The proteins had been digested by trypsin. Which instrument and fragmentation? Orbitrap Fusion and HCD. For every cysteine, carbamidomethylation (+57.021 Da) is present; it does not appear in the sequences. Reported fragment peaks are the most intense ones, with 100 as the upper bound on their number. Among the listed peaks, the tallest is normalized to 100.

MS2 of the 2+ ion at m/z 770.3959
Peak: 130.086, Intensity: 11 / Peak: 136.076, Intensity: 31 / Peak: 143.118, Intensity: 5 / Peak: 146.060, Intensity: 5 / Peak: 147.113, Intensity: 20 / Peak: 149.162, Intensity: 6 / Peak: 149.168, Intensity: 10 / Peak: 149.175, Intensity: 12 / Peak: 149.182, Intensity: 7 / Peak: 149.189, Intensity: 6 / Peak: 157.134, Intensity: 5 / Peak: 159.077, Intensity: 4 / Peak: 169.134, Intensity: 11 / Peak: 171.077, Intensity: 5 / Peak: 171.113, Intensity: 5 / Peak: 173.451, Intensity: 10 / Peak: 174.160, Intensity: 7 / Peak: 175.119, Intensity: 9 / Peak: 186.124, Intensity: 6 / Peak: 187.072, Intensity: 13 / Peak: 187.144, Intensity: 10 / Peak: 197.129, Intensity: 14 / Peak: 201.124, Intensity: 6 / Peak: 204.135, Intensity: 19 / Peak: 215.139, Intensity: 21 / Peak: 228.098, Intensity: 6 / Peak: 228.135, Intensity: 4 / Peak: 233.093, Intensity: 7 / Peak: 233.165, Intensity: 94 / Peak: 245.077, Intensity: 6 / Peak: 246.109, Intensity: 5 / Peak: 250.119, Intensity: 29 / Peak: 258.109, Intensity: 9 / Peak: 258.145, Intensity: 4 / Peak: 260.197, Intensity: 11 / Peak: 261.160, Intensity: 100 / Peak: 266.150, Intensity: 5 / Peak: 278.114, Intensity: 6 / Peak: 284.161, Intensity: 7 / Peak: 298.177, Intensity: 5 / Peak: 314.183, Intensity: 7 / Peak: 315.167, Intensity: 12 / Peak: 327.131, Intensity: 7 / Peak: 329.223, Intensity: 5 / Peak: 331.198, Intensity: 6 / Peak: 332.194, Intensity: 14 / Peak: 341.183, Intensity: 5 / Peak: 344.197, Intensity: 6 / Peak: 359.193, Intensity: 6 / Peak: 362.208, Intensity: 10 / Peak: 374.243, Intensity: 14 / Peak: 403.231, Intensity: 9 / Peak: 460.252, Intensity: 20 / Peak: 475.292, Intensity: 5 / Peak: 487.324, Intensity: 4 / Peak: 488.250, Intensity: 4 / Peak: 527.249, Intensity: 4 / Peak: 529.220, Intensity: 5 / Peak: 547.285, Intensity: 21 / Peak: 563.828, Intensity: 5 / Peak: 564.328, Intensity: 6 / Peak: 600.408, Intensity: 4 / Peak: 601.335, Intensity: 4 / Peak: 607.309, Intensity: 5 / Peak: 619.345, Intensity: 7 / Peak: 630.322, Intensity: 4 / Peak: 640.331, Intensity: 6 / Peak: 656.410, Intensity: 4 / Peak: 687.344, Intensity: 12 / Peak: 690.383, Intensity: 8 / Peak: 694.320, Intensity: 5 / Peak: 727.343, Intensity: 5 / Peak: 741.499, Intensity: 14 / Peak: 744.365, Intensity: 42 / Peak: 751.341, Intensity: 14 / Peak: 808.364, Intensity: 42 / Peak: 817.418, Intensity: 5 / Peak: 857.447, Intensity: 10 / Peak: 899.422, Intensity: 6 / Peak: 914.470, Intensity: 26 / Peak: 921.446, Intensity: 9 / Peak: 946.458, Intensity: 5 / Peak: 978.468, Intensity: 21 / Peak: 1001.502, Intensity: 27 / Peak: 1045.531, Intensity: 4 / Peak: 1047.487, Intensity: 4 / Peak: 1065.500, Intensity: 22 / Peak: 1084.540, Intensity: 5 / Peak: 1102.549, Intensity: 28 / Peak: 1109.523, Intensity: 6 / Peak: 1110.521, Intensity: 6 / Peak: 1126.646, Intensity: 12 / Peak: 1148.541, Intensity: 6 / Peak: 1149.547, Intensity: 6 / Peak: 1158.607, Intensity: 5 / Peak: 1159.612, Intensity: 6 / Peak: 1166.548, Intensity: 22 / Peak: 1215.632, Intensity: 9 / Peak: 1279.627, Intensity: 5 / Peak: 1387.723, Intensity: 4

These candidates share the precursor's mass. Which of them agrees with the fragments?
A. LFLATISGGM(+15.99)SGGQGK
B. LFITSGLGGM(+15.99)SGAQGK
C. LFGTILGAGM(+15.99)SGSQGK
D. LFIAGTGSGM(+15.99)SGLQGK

Answer B: LFITSGLGGM(+15.99)SGAQGK. How many b and y ions does each candidate match? 8 for A, 18 for B, 6 for C and 8 for D.

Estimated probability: 0.99
Labelled peaks:
130.086,y1-17
143.118,int GL-28
147.113,y1
171.113,int GL
186.124,y2-18
187.144,int IT-28
197.129,int IT-18
204.135,y2
215.139,int IT
228.098,int TSG-18
228.135,int GLG
233.165,a2
246.109,int TSG
258.145,int SGL
261.160,b2
314.183,y3-18
315.167,y3-17
332.194,y3
344.197,int FIT-18
359.193,int ITSG
362.208,int FIT
374.243,b3
403.231,y4
460.252,y5
475.292,b4
547.285,y6
601.335,b6-18
619.345,b6
630.322,y7-64
687.344,y8-64
694.320,y7
744.365,y9-64
751.341,y8
808.364,y9
857.447,y10-64
914.470,y11-64
921.446,y10
978.468,y11
1001.502,y12-64
1047.487,y12-18
1065.500,y12
1102.549,y13-64
1148.541,y13-18
1149.547,y13-18 M+1
1166.548,y13
1215.632,y14-64
1279.627,y14